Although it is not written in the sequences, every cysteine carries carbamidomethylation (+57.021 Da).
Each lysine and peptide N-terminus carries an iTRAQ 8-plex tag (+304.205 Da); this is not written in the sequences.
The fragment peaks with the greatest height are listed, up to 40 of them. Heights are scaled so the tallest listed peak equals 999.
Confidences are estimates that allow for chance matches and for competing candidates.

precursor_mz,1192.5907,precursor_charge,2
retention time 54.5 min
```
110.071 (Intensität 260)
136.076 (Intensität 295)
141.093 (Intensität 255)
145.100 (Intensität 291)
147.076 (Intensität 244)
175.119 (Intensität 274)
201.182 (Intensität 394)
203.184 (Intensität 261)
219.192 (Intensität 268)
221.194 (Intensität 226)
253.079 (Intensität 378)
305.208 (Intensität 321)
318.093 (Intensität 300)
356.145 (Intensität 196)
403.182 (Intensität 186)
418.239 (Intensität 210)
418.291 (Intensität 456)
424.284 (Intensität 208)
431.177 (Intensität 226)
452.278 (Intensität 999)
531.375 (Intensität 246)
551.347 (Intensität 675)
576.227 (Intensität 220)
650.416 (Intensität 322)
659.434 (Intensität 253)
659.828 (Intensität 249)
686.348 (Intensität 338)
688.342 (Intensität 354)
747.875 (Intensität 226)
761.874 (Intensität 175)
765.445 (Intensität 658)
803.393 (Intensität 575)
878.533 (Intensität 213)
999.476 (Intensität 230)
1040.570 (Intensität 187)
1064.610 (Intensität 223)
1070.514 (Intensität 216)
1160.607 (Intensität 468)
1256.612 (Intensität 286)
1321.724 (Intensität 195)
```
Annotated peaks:
- 175.119: y(1)
- 424.284: a(1)
- 452.278: b(1)
- 551.347: b(2)
- 650.416: b(3)
- 686.348: y(6)-CH4SO
- 765.445: b(4)
- 878.533: b(5)
- 999.476: y(9)-CH4SO
- 1064.610: b(7)
- 1070.514: y(10)-CH4SO
- 1160.607: prec-CH4SO(2+)
- 1256.612: y(12)-CH4SO
- 1321.724: b(10)
Ranking: {"FVVDLADSVAPTDIEEGM(ox)R": "90%"}
Modified residues: oxidation on M18
Calculated mass: 2383.1884 Da
Explained intensity: 42%
From protein: 26S proteasome regulatory subunit 7 (C7M84_002649, A0A3R7MC01)
Location: 128-146
Precursor neutral mass: 2383.167 Da

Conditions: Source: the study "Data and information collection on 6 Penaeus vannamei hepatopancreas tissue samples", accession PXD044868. This one is from Penaeus vannamei. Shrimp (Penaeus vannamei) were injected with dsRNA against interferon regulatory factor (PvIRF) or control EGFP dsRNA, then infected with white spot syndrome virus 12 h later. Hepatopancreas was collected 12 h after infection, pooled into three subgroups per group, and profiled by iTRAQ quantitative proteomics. The sample: material: hepatopancreas; treatment: white spot syndrome virus infection; time: 12 h post infection. The protease used was trypsin. Spectra were acquired on Q Exactive HF.